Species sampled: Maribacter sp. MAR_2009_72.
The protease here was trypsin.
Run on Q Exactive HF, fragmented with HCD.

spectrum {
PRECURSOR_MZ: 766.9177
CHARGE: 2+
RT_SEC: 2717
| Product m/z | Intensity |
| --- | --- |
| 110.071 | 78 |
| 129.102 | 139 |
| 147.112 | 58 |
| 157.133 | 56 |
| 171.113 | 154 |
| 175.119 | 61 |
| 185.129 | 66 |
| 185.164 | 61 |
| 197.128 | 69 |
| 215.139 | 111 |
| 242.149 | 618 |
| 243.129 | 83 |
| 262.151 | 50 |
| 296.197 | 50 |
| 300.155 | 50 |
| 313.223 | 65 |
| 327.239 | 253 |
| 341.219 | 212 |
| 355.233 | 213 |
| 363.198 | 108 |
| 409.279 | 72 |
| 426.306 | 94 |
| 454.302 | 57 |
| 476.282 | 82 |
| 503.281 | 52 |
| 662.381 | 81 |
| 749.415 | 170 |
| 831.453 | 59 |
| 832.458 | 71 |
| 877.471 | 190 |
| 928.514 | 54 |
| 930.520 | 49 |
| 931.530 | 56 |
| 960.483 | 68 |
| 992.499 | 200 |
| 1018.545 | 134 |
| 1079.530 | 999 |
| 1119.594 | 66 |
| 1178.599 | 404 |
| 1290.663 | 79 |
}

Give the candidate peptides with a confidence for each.
LGALVSDQSSVITSR
Estimated confidence: 0.99

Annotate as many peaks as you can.
157.133 int. AL-CO, 171.113 b2, 175.119 y1, 185.129 int. AL, 197.128 int. IT-H2O, 215.139 int. IT, 242.149 b3, 262.151 y2, 327.239 a4, 341.219 int. GALV, 355.233 b4, 363.198 y3, 426.306 a5, 454.302 b5, 476.282 y4, 662.381 y6, 749.415 y7, 877.471 y8, 992.499 y9, 1079.530 y10, 1178.599 y11

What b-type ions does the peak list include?
b2, b3, b4 and b5.

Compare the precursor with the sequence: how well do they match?
From the calculated m/z, 766.9176, an error of +0.2 ppm follows.

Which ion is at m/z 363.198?
The ion y3 gives the peak at m/z 363.198; it corresponds to the last 3 residues (TSR), charge 1+.

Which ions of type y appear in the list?
y1, y2, y3, y4, y6, y7, y8, y9, y10 and y11.